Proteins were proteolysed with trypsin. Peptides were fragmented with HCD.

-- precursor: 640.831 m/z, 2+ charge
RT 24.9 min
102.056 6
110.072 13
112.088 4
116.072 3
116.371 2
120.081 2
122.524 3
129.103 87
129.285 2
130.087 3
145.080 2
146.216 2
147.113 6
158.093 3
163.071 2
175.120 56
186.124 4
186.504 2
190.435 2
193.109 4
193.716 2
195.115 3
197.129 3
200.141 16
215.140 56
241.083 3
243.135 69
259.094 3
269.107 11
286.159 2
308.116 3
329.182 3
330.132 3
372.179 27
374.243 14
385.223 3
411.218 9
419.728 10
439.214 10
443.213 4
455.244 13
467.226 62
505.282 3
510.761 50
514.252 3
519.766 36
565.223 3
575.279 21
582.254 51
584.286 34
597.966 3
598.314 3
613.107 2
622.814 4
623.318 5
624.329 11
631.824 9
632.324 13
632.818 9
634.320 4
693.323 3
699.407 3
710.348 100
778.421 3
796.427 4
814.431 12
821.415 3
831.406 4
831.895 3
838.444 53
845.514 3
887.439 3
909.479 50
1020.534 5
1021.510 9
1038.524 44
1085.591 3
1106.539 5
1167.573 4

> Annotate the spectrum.
mz,ion
102.06,immonium E
112.09,immonium R-17
158.09,y1-17
175.12,y1
200.14,int AK
215.14,a2
241.08,int EE-18
243.14,b2
259.09,int EE
286.16,b5^2
329.18,int EAK
330.13,int EEA
372.18,b3
419.73,y6^2
443.21,b4
455.24,y7^2
467.23,y3
510.76,y8-18^2
519.77,y8^2
565.22,y4-17
575.28,y9-18^2
582.25,y4
584.29,y9^2
631.82,prec-18^2
632.32,prec-18^2 isotope
693.32,y5-17
699.41,b6
710.35,y5
796.43,b7-18
814.43,b7
821.42,y6-17
838.44,y6
909.48,y7
1038.52,y8
1106.54,b9
1167.57,y9

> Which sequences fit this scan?
LEEAKKDYER, probability 99%